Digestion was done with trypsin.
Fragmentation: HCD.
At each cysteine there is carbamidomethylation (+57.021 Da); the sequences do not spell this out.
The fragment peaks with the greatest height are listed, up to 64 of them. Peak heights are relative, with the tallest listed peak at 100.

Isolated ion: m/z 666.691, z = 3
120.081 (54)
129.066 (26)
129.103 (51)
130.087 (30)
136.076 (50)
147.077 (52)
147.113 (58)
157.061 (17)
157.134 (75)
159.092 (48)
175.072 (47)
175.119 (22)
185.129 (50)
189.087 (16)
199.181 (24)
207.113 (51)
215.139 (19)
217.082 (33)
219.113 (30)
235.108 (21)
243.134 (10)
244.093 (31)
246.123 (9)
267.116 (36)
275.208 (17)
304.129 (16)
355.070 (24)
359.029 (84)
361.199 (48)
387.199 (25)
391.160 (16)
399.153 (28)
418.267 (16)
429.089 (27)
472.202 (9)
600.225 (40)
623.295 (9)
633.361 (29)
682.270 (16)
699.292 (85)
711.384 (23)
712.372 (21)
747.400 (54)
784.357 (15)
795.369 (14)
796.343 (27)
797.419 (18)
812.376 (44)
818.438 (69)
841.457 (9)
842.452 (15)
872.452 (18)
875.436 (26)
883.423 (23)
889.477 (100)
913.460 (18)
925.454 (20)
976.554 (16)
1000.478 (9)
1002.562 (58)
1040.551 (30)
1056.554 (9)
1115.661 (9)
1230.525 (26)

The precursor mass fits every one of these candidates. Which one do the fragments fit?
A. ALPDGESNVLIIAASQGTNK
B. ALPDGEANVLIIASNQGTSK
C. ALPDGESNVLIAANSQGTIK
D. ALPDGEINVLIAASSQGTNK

Best fit: C
In terms of matched b and y ions, the counts are 7 for A, 2 for B, 10 for C and 2 for D.

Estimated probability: 99%
Identified fragments: 889.48 [y9]; 157.13 [a2]; 818.44 [y8]; 147.11 [y1]; 1002.56 [y10]; 747.40 [y7]; 129.10 [y1-18]; 185.13 [b2]; 600.23 [int(PDGESN)]; 130.09 [y1-17]; 633.36 [y6]; 399.15 [int(PDGE)]; 883.42 [b9]; 872.45 [y9-17]; 418.27 [y4]; 784.36 [b8]